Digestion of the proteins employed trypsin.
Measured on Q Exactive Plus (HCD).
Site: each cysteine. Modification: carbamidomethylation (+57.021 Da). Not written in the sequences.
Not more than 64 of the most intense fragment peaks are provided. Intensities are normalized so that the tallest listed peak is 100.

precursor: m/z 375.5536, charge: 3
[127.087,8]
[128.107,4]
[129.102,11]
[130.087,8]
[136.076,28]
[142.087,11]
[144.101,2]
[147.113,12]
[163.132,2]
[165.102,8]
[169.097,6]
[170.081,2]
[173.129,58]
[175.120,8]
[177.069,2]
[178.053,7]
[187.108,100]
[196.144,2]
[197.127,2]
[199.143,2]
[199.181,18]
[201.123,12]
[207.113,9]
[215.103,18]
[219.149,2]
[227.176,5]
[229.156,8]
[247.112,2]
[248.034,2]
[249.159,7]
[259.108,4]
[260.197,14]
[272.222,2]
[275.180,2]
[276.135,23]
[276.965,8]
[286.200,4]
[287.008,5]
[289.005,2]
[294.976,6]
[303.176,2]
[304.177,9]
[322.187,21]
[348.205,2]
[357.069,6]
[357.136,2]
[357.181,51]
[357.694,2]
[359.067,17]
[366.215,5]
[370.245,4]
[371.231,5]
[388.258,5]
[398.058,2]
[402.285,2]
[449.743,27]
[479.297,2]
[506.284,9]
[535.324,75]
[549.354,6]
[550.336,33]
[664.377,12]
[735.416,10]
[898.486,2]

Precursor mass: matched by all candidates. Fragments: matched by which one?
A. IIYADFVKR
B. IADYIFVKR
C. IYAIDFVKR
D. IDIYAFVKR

The answer is IIYADFVKR, option A.

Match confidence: 99%
Explained peaks: imm Y 136.08, y1 175.12, a2 199.18, b2 227.18, y4^2+ 275.18, y3 402.29, y7^2+ 449.74, y8^2+ 506.28, y4 549.35, y5 664.38, y6 735.42, y7 898.49